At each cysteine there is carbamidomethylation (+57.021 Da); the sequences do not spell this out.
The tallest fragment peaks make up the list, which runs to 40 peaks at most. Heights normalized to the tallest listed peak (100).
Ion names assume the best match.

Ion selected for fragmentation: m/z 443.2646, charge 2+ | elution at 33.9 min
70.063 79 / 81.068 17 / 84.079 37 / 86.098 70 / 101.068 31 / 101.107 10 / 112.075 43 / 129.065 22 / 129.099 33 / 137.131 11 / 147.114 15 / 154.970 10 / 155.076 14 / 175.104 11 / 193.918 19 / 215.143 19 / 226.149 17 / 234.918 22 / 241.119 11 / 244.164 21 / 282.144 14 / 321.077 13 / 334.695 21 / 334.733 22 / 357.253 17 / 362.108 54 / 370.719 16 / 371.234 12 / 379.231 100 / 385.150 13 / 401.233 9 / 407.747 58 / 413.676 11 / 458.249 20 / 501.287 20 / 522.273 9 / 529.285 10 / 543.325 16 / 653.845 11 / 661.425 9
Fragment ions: 147.114 is y1 +K, 244.164 is y2 +P, 357.253 is y3 +I, 129.065 is b2 +GA, 529.285 is b5 +PRF, 370.719 is y6-17^2+, 70.063 is immonium P, 86.098 is immonium L/I, 101.107 is immonium K
Sequences that fit:
1. GAPRFIPK | 90%
Chemical formula: C42H68N12O9; Mass error: -9.7 ppm; Matched intensity: 27%; Protein: Agenet domain-containing protein (BOLC3T14252H, A0A3P6A8H9); Location: 88-95; Taxon: Brassica oleracea; Order taken from the database: G1-A2, P3-F5

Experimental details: Source organism: Brassica oleracea var. italica. Experimental condition: material: seedlings. The digesting enzyme was trypsin. Instrument and fragmentation method: 6550 iFunnel Q-TOF LC/MS, HCD.